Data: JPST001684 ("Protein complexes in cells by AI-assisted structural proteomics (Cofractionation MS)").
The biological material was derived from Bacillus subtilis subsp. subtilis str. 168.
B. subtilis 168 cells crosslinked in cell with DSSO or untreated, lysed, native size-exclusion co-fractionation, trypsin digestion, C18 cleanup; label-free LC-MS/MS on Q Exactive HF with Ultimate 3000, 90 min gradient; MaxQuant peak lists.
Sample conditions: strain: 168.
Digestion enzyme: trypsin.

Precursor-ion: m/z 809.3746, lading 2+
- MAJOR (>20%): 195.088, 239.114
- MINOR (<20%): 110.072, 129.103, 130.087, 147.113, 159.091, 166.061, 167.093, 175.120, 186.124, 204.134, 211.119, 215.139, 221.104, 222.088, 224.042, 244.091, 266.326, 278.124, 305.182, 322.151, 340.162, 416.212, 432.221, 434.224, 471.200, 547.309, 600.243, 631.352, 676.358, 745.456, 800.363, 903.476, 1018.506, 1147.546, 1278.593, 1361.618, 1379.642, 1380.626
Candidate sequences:
- THTMEN(+0.98)GGIELETGK, 0.99
Elemental formula: C66H108N18O27S | Theoretical neutral mass: 1616.7352 Da | Mass error: -0.3 ppm | Share of listed intensity explained: 75% | Cleavages seen: 10 of 14 | Measured neutral mass: 1616.735 Da
Assignments: 110.072 (immonium H), 129.103 (y1-H2O), 130.087 (y1-NH3), 147.113 (y1), 186.124 (y2-H2O), 204.134 (y2), 211.119 (a2), 221.104 (b2-H2O), 239.114 (b2), 305.182 (y3), 322.151 (b3-H2O), 340.162 (b3), 416.212 (y4-H2O), 434.224 (y4), 471.200 (b4), 547.309 (y5), 600.243 (b5), 800.363 (precursor-H2O++), 903.476 (y9), 1018.506 (y10), 1147.546 (y11), 1278.593 (y12), 1361.618 (y13-H2O), 1379.642 (y13)